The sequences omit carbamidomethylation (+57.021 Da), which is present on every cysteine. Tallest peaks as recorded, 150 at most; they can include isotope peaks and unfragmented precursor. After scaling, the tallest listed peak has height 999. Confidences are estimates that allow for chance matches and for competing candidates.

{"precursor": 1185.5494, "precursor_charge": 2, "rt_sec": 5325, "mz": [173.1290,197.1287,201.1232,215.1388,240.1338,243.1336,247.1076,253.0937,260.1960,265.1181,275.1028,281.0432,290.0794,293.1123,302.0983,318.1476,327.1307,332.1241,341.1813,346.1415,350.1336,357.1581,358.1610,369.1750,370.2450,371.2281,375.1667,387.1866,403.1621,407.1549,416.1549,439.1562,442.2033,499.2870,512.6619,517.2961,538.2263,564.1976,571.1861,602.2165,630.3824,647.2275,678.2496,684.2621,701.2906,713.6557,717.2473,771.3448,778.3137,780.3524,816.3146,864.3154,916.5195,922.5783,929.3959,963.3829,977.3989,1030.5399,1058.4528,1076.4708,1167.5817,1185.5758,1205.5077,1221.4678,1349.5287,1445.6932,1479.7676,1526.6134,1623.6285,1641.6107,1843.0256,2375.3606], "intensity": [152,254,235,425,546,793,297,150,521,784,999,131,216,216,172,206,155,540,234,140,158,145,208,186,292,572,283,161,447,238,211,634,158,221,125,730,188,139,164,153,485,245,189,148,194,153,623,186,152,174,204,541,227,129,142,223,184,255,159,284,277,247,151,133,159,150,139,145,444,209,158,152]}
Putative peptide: EYGADELFDYHDADVIEQIK, probability 90%
PTMs: none | Error: +6.0 ppm | Explained intensity: 47% | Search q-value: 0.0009 | Measured neutral mass: 2369.084 Da | Stretches of unproven order: E1-Y2, A4-L7, D9-Y10, D12-A13, E17-Q18, I19-K20
Identified fragments:
275.1028,b2-H2O
265.1181,a2
517.2961,y4
439.1562,internal HDAD
371.2281,y3-NH3
332.1241,b3-H2O
260.1960,y2
630.3824,y5
403.1621,b4-H2O
1623.6285,b14-H2O
370.2450,y3-H2O
1167.5817,y10
1030.5399,y9
647.2275,b6-H2O
407.1549,internal YGAD
499.2870,y4-H2O
293.1123,b2
416.1549,internal DYH
1641.6107,b14
358.1610,internal DEL
302.0983,internal DAD
350.1336,b3
778.3137,b7
1445.6932,y12
1526.6134,b13

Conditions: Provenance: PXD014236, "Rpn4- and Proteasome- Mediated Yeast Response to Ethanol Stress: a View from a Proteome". Taxon: Saccharomyces cerevisiae. The sample: medium: YPD. Proteins were digested with trypsin. Acquired on Q Exactive HF.